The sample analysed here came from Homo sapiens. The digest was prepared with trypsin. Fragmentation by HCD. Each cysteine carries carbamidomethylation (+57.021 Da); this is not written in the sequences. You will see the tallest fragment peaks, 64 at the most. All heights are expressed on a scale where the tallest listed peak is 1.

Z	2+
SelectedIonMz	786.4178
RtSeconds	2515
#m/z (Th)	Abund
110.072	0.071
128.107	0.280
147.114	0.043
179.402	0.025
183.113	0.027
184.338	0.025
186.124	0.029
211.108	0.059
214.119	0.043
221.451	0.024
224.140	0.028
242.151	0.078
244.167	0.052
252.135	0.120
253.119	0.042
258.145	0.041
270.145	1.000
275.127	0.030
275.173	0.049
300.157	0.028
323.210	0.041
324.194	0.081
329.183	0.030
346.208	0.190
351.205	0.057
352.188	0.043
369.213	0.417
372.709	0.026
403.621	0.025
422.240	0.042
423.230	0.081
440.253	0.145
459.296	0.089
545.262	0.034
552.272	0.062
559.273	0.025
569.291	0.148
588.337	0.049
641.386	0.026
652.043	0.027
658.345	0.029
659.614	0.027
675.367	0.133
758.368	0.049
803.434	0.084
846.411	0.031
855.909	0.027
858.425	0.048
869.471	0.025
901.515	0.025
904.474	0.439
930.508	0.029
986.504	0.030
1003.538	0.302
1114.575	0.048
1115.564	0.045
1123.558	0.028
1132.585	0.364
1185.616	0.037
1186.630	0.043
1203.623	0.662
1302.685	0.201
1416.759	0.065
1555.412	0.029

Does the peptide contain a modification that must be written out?
Yes. Mods: acetylation on the N-terminus.

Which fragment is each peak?
147.114 y1 +K | 275.173 y2 +Q | 346.208 y3 +A | 459.296 y4 +I | 588.337 y5 +E | 675.367 y6 +S | 803.434 y7 +Q | 904.474 y8 +T | 1003.538 y9 +V | 1132.585 y10 +E | 1203.623 y11 +A | 1302.685 y12 +V | 1416.759 y13 +N | 270.145 b2 +[Acetyl]-LN | 369.213 b3 +V | 440.253 b4 +A | 569.291 b5 +E | 258.145 y2-NH3 | 329.183 y3-NH3 | 658.345 y6-NH3 | 986.504 y9-NH3 | 1114.575 y10-H2O | 1115.564 y10-NH3 | 1185.616 y11-H2O | 252.135 b2-H2O | 253.119 b2-NH3 | 351.205 b3-H2O | 352.188 b3-NH3 | 422.240 b4-H2O | 423.230 b4-NH3 | 552.272 b5-NH3 | 128.107 a1 | 242.151 a2 | 186.124 int NV-CO | 214.119 int NV | 300.157 int VAE | 1186.630 y11-H2O+i

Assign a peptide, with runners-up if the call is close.
[Acetyl]-LNVAEVTQSEIAQK (confidence 99%)